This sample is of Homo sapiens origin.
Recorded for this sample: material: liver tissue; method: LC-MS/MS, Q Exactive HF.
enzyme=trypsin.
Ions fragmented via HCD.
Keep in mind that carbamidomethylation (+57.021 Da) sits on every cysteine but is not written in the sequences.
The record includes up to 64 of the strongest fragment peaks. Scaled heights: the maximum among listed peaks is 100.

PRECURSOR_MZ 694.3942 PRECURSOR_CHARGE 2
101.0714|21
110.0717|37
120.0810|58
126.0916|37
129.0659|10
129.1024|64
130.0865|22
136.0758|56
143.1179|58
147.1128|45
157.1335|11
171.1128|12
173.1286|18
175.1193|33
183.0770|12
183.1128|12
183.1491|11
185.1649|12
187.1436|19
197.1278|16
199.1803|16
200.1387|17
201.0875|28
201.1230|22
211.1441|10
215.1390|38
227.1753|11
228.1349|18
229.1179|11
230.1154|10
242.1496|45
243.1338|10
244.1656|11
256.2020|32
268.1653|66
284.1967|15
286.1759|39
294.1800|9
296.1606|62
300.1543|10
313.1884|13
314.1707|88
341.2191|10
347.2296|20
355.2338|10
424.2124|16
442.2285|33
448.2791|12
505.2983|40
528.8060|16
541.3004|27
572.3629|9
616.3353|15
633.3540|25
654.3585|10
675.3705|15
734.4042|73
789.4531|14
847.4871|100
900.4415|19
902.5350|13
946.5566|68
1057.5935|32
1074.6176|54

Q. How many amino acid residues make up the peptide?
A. The peptide is 13 residues long.

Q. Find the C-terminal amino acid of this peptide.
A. K, that is, lysine.

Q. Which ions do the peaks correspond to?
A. 147.1128 [y1]; 347.2296 [y3]; 448.2791 [y4]; 505.2983 [y5]; 633.3540 [y6]; 734.4042 [y7]; 847.4871 [y8]; 946.5566 [y9]; 1074.6176 [y10]; 201.0875 [b2]; 314.1707 [b3]; 442.2285 [b4]; 541.3004 [b5]; 129.1024 [y1-H2O]; 130.0865 [y1-NH3]; 616.3353 [y6-NH3]; 1057.5935 [y10-NH3]; 528.8060 [y10-H2O++]; 183.0770 [b2-H2O]; 296.1606 [b3-H2O]; 424.2124 [b4-H2O]; 286.1759 [a3]; 173.1286 [internal SL-CO]; 183.1128 [internal SL-H2O]; 187.1436 [internal TI-CO]; 197.1278 [internal TI-H2O]; 200.1387 [internal QV-CO]; 201.1230 [internal SL]; 215.1390 [internal TI]; 228.1349 [internal QV]; 230.1154 [internal TQ]; 242.1496 [internal IQ]; 341.2191 [internal IQV]; 101.0714 [imm Q]

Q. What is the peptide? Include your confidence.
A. (+42.01)-GTIQVITQGTSLK
P(correct): 99%
Close rivals: none

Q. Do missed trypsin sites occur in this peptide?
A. None were missed.

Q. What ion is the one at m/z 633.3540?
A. m/z 633.3540 is y6: the last 6 residues (QGTSLK), charge 1+.

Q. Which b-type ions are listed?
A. b2, b3, b4 and b5.

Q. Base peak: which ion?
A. mz=847.4871; ion=y8; description=the last 8 residues (ITQGTSLK), charge 1+